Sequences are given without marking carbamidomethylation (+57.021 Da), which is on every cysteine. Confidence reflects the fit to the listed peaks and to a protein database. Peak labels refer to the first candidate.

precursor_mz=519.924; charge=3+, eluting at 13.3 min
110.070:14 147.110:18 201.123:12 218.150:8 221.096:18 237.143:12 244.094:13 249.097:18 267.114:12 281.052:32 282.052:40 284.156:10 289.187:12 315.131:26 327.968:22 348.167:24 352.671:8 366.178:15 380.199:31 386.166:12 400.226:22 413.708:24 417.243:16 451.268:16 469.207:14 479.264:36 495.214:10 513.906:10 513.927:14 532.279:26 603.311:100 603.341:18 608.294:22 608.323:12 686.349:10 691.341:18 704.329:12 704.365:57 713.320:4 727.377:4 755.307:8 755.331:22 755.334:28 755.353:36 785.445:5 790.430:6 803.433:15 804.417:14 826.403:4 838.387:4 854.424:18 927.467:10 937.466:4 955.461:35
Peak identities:
- 147.110: y1
- 218.150: y2
- 289.187: y3
- 417.243: y4
- 532.279: y5
- 603.311: y6
- 704.365: y7
- 352.671: y7²⁺
- 803.433: y8
- 380.199: b3
- 479.264: b4
- 608.294: b5
- 755.334: b6
- 854.424: b7
- 955.461: b8
- 201.123: y2-NH3
- 400.226: y4-NH3
- 686.349: y7-H2O
- 785.445: y8-H2O
- 691.341: b6-CH4SO
- 937.466: b8-H2O
- 469.207: b8-H2O²⁺
- 451.268: a4
- 927.467: a8
- 513.927: precursor-H2O³⁺
- 244.094: int(DQ)
- 249.097: int(EH-H2O)
- 267.114: int(EH)
- 315.131: int(ADQ)
- 348.167: int(EHV-H2O)
- 366.178: int(EHV)
- 386.166: int(ADQA)
- 495.214: int(EHVE)
- 110.070: imm(H)
Best match: LEHVEM[Oxidation]VTADQAAK
ID confidence: 0.99
Modifications: oxidation on M6
Elemental formula: C65H108N18O24S
Matched intensity: 69%
Backbone bonds with an ion: 11 of 13
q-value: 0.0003
Observed mass: 1556.750 Da

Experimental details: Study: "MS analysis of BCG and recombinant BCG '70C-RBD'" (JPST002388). Recorded for this sample: organism: Mycobacterium bovis BCG; medium: Sauton medium; extract: SDS-PAGE gel band, in-gel trypsin digest. Protein digestion was performed with trypsin. MS instrument: TripleTOF 5600.